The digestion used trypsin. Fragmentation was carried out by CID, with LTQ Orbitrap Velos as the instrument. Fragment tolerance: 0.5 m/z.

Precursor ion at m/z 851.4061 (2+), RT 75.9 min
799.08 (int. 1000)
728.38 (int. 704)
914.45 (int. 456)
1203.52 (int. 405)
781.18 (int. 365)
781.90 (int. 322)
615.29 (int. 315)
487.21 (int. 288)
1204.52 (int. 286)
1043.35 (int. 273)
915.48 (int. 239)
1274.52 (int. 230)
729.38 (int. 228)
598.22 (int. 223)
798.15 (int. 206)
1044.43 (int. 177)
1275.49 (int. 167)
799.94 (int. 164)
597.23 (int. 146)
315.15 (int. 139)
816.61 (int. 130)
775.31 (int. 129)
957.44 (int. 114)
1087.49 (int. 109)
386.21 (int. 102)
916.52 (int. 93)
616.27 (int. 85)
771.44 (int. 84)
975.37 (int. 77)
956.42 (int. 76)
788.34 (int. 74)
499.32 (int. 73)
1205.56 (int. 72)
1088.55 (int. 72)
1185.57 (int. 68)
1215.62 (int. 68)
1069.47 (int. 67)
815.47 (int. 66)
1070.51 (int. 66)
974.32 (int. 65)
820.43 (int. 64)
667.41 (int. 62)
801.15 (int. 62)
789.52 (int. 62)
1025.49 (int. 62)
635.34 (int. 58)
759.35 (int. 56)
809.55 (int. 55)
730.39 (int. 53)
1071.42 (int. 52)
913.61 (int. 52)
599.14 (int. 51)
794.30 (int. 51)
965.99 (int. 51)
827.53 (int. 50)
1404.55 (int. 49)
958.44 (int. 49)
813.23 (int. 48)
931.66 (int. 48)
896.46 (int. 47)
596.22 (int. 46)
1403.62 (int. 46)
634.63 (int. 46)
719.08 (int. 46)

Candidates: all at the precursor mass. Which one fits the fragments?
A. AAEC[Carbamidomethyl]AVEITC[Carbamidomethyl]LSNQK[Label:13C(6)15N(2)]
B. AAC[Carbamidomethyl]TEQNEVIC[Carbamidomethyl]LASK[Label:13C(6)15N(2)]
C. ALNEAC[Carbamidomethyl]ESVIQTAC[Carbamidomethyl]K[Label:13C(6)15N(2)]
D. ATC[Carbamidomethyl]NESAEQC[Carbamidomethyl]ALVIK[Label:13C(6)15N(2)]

C, which is ALNEAC[Carbamidomethyl]ESVIQTAC[Carbamidomethyl]K[Label:13C(6)15N(2)]. Count the b and y ions that match: 3 for A, 3 for B, 18 for C and 1 for D.

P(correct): 0.99
Fragment ions:
728.38  y6
914.45  y8
1203.52  y10
615.29  y5
487.21  y4
1204.52  y10 isotope
915.48  y8 isotope
1274.52  y11
729.38  y6 isotope
598.22  y5-NH3
1275.49  y11 isotope
597.23  y5-H2O
315.15  y2
957.44  b9-NH3
1087.49  b10
386.21  y3
616.27  y5 isotope
956.42  b9-H2O
788.34  b7
499.32  b5
1088.55  b10 isotope
1185.57  y10-H2O
1215.62  b11
1069.47  b10-H2O
974.32  b9
1025.49  y9-H2O
759.35  y13 2+
809.55  y7-H2O
599.14  y5-NH3 isotope
827.53  y7
1404.55  y12 isotope
958.44  b9-NH3 isotope
896.46  y8-H2O
1403.62  y12